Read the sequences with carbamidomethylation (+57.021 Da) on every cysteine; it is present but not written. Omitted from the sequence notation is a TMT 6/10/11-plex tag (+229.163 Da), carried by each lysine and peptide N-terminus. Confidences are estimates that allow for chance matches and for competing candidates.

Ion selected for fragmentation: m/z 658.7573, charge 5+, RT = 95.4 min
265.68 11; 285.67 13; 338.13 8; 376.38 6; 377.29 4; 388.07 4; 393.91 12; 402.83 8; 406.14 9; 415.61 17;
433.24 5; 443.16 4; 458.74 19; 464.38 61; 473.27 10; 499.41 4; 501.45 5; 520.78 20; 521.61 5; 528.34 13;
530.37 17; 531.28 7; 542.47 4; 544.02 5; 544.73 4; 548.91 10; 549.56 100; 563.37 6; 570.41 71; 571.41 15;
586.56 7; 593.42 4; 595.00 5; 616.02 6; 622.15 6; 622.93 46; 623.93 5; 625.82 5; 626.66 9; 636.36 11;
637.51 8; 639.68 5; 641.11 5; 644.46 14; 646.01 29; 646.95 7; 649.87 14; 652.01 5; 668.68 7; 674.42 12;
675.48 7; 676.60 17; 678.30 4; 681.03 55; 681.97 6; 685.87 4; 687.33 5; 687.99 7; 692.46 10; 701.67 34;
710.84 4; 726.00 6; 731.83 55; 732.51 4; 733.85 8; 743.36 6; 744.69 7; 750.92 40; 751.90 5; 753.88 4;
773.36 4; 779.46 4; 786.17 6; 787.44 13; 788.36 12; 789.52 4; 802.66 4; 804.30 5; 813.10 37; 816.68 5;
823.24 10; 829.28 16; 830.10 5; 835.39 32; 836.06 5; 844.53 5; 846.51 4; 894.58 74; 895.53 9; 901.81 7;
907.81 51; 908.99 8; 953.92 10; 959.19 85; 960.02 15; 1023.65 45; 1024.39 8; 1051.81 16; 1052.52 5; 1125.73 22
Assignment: ESVELPLTHPEYYEEM(ox)GIKPPK (secure)
Modified residues: oxidation on M16
Elemental formula: C142[13C]12H240N29[15N]3O44S
Monoisotopic mass: 3288.7561 Da
Bond coverage: 12 of 21
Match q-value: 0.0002
Protein: 26S proteasome regulatory subunit 4 (PSMC1, P62191)
Neutral mass: 3288.750 Da
Order not fixed by the main ion series: E1-E4, P6-Y12
Assigned peaks:
| m/z | ion |
|---|---|
| 285.67 | y3^2 |
| 376.38 | y1 |
| 464.38 | y4^2 |
| 473.27 | y2 |
| 549.56 | y6^2 |
| 570.41 | y3 |
| 571.41 | y3+i |
| 622.93 | y7^2 |
| 674.42 | b4 |
| 731.83 | b11^2 or y14^3 |
| 787.44 | b5 |
| 813.10 | b12^2 |
| 835.39 | y17^3 |
| 894.58 | b13^2 |
| 907.81 | b19^3 |
| 959.19 | b14^2 |
| 1023.65 | b15^2 |
| 1125.73 | b17^2 |

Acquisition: The sample originates from Homo sapiens. Conditions of this sample: fraction: 5. The proteins underwent trypsin digestion. Acquisition: CID on Orbitrap Fusion Lumos. Fragment masses are of low resolution, good to about 0.5 m/z.